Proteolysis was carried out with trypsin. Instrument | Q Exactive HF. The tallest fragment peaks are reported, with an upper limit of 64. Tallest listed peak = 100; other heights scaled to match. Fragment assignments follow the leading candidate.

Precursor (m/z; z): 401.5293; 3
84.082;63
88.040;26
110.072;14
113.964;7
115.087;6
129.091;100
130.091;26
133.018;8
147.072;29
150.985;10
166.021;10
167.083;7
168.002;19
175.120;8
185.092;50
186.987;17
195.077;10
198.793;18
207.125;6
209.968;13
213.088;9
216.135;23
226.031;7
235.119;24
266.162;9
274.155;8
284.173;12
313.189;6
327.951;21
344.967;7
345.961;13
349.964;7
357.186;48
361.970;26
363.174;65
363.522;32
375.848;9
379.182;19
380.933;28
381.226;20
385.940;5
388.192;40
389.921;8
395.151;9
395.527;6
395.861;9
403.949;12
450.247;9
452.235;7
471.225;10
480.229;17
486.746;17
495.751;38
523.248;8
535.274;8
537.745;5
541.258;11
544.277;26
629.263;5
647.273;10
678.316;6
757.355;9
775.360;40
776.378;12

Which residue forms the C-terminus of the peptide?
K, lysine.

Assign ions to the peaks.
84.082: immonium K-NH3
88.040: a1
110.072: immonium H
185.092: a2
195.077: b2-H2O
213.088: b2
266.162: y2-H2O
284.173: y2
313.189: internal PSK
381.226: y3
388.192: y6²⁺
395.151: internal PHC(cam)
395.527: prec-H2O³⁺
395.861: prec-NH3³⁺
450.247: internal SKPH
452.235: y7²⁺
486.746: y8-H2O²⁺
495.751: y8²⁺
523.248: y4-H2O
535.274: y9-H2O²⁺
541.258: y4
544.277: y9²⁺
629.263: internal PHC(cam)PH
678.316: y5
775.360: y6

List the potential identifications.
* DPSKPHC(cam)PHK - 99%

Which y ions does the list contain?
y2, y3, y4, y5, y6, y7, y8 and y9.